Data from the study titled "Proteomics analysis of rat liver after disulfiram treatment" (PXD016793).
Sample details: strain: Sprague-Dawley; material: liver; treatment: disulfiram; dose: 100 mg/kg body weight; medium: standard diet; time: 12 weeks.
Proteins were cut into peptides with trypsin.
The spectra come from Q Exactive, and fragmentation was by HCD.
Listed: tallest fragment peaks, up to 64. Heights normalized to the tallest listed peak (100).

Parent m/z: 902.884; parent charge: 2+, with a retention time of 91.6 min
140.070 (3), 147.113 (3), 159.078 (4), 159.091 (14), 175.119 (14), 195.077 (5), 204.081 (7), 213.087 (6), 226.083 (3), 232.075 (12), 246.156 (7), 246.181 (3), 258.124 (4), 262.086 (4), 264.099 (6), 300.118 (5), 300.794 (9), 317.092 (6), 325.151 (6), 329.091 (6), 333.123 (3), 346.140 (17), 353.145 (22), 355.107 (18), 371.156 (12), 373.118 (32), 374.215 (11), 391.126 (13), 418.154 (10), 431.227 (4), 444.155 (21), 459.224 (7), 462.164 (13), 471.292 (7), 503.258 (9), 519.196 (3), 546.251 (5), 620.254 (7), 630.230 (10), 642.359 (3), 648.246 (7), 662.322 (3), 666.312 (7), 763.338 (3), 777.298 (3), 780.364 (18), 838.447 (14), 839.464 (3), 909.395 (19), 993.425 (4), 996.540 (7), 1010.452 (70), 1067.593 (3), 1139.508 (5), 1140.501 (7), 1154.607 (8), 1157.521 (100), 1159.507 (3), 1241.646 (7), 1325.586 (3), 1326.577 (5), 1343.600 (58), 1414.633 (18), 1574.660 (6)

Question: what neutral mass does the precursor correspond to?
Evaluating 2 × (m/z − 1.00728) gives 1803.753 Da.

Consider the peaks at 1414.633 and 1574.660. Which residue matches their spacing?
They sit 160.027 apart, and that matches cysteine (C) with carbamidomethylation (residue mass 160.031).

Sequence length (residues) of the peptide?
14 residues in total.

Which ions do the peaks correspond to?
175.119 (y1); 246.156 (y2); 374.215 (y3); 503.258 (y4); 666.312 (y5); 780.364 (y6); 909.395 (y7); 1010.452 (y8); 1157.521 (y9); 1343.600 (y10); 1414.633 (y11); 1574.660 (y12); 391.126 (b3); 462.164 (b4); 648.246 (b5); 763.338 (y6-17); 993.425 (y8-17); 1139.508 (y9-18); 1140.501 (y9-17); 1325.586 (y10-18); 1326.577 (y10-17); 213.087 (b2-18); 373.118 (b3-18); 444.155 (b4-18); 630.230 (b5-18); 777.298 (b6-18); 204.081 (int C[Carbamidomethyl]A-28); 232.075 (int C[Carbamidomethyl]A); 258.124 (int AW); 262.086 (int TC[Carbamidomethyl]); 333.123 (int TC[Carbamidomethyl]A); 418.154 (int C[Carbamidomethyl]AW); 159.091 (W immonium)

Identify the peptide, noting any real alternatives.
ETC[Carbamidomethyl]AWFTENYEQAR
Estimated probability: 99%

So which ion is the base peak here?
Assignment for m/z 1157.521: y9, i.e. the last 9 residues (FTENYEQAR), charge 1+.

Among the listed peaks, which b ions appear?
b3, b4 and b5.

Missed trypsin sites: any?
No, none.

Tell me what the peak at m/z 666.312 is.
The peak at m/z 666.312 is the ion y5, which here means the last 5 residues (YEQAR), charge 1+.